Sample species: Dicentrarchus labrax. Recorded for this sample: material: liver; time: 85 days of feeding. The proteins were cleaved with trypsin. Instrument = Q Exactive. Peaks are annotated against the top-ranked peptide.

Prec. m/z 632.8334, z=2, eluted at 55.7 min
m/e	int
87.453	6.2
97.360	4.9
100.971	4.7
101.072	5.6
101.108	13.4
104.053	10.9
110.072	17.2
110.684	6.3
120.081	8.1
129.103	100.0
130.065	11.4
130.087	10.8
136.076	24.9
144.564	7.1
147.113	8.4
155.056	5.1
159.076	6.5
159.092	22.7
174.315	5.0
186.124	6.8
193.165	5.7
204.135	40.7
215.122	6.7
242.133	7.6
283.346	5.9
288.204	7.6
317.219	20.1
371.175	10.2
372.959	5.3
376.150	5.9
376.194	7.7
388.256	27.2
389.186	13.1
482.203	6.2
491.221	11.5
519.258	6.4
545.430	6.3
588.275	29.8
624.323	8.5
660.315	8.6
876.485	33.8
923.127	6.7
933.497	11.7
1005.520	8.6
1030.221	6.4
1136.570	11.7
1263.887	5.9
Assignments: 147.113 y_1; 204.135 y_2; 317.219 y_3; 388.256 y_4; 876.485 y_8; 1005.520 y_9; 1136.570 y_10; 389.186 b_3; 129.103 y_1-H2O; 130.087 y_1-NH3; 186.124 y_2-H2O; 242.133 b_2-H2O; 371.175 b_3-H2O; 101.108 a_1; 624.323 prec-NH3(2+); 376.150 int(PDY); 104.053 imm(M); 136.076 imm(Y)
Proposed peptide: KMEPDYLALGK - very high
PTMs: none; Formula: C57H93N13O17S; Mass error: -0.8 ppm; Matched intensity: 59%; Backbone bonds with an ion: 7 of 10; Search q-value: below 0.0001; Protein's organism: Dicentrarchus labrax